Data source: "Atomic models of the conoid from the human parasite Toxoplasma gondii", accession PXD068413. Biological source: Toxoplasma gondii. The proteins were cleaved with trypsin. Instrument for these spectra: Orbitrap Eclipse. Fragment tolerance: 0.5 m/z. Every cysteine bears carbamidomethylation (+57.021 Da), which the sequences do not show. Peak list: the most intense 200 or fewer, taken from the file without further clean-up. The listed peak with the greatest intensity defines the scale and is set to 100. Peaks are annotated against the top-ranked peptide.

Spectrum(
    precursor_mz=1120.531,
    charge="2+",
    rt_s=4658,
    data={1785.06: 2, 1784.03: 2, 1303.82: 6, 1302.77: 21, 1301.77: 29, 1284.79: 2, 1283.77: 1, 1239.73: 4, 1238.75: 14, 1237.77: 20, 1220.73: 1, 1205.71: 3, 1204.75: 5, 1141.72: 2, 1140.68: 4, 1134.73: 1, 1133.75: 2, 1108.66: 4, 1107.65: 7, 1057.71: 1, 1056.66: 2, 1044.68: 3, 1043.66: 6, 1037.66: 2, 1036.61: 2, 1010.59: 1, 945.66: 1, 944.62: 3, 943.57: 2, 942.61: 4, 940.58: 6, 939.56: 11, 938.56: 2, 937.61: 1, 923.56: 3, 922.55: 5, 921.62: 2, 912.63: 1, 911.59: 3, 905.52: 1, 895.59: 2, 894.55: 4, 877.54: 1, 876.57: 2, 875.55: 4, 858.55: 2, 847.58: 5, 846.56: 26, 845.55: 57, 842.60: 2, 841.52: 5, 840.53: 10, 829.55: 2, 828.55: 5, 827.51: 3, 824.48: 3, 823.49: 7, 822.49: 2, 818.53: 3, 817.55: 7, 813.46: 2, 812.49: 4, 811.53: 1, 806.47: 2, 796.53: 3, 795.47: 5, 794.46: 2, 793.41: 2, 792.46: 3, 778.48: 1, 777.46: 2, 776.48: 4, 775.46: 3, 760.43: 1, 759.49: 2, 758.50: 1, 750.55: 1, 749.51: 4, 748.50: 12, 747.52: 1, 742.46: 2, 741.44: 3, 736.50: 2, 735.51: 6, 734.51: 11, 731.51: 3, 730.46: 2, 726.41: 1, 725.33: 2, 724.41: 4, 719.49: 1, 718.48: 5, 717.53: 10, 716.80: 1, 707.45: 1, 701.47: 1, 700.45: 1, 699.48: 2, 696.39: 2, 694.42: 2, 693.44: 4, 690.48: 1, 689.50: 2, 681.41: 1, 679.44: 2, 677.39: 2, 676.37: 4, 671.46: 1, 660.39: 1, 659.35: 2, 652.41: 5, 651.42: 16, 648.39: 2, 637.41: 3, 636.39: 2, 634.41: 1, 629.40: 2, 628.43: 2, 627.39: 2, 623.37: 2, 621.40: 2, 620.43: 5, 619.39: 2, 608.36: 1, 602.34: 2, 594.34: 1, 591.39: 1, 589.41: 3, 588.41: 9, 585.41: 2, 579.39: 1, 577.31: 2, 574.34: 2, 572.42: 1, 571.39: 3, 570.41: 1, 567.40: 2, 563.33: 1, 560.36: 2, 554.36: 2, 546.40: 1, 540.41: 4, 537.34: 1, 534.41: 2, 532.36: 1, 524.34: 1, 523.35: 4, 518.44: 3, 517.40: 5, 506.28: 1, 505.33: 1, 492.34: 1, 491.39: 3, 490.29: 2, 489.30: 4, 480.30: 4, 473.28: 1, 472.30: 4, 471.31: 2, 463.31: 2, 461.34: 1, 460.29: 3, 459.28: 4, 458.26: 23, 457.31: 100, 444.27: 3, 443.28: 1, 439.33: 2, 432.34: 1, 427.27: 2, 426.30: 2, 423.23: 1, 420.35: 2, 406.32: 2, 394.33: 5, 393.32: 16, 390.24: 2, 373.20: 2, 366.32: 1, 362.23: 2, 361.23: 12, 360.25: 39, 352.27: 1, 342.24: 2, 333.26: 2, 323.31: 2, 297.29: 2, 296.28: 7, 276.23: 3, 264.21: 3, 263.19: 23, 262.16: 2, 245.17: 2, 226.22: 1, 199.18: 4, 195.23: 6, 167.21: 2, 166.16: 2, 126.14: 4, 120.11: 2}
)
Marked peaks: 166.16: y1 | 263.19: y2 | 342.24: y3-H2O | 360.25: y3 | 361.23: y3 M+1 | 439.33: y4-H2O | 457.31: y4 | 458.26: y4 M+1 | 480.30: b4 | 627.39: b5 | 724.41: b6-NH3 | 725.33: b6-NH3 M+1 | 741.44: b6 | 742.46: b6 M+1 | 812.49: a7 | 822.49: b7-H2O | 823.49: b7-NH3 | 824.48: b7-NH3 M+1 | 840.53: b7 | 841.52: b7 M+1 | 911.59: a8 | 921.62: b8-H2O | 922.55: b8-NH3 | 923.56: b8-NH3 M+1 | 939.56: b8 | 940.58: b8 M+1 | 1036.61: b9 | 1037.66: b9 M+1 | 1107.65: y10 | 1108.66: y10 M+1 | 1133.75: b10 | 1134.73: b10 M+1 | 1204.75: y11 | 1205.71: y11 M+1 | 1284.79: y12-NH3 | 1301.77: y12 | 1302.77: y12 M+1
Candidate peptides:
  FGFQM(+15.99)NVVPPPPQAEQPPPM(+15.99) | confident, 99%
Theoretical neutral mass: 2239.0442 Da
Share of listed intensity explained: 39%
Bond coverage: 11 of 19
Protein match: Eukaryotic porin, putative (TGME49_218280, A0A125YIH2)
Observed mass: 2239.047 Da